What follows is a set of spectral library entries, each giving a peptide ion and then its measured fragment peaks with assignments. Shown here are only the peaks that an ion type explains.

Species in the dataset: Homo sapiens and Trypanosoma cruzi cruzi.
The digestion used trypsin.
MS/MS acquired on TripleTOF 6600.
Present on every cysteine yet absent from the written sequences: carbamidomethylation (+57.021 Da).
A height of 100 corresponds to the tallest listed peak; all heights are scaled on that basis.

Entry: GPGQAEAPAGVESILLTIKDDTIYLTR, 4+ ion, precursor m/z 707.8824
102.056,9 [imm. E]
129.101,22 [internal GV-28]
136.077,10 [imm. Y]
157.097,8 [internal GV]
175.119,10 [y_1]
199.180,8 [internal IL-28]
201.122,16 [internal SI]
227.174,6 [internal IL]
283.141,6 [internal PGQ]
312.156,8 [internal ESI-18]
314.209,11 [internal SIL]
330.166,7 [internal ESI]
340.165,14 [b_4]
389.250,18 [y_3]
454.231,10 [internal PAGVE]
483.219,8 [internal PGQAE]
540.246,11 [b_6]
552.317,56 [y_4]
611.281,61 [b_7]
665.404,15 [y_5]
766.449,17 [y_6]
779.362,16 [b_9]
818.365,8 [b_10-18]
836.390,100 [b_10]
881.467,21 [y_7]
935.462,29 [b_11]
996.497,70 [y_8]
1064.482,10 [b_12]
1124.592,94 [y_9]
1133.508,28 [b_13-18]
1151.537,14 [b_13]
1237.694,59 [y_10]
1338.728,86 [y_11]
1451.809,29 [y_12]
1564.895,61 [y_13]
1677.978,13 [y_14]
1765.007,39 [y_15]
1877.050,7 [y_16-17]
1894.057,51 [y_16]
2050.169,13 [y_18]
2121.186,7 [y_19]
How sure: fairly high

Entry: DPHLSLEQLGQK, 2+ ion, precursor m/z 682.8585
110.071,10 [imm. H]
130.086,4 [y_1-17]
147.113,5 [y_1]
223.156,8 [internal HL-28]
235.119,26 [internal PH]
251.151,19 [internal HL]
348.202,5 [internal PHL]
350.143,18 [b_3]
435.238,5 [a_4]
445.277,3 [y_4]
463.229,5 [b_4]
567.815,3 [y_10-18(2+)]
568.317,3 [y_10-18(2+) M+1]
702.381,6 [y_6]
792.380,3 [b_7]
815.461,8 [y_7]
902.492,72 [y_8]
920.445,10 [b_8]
1015.578,63 [y_9]
1152.636,84 [y_10]
1231.673,5 [y_11-18]
1249.690,100 [y_11]
1364.717,77 [parent]
How sure: high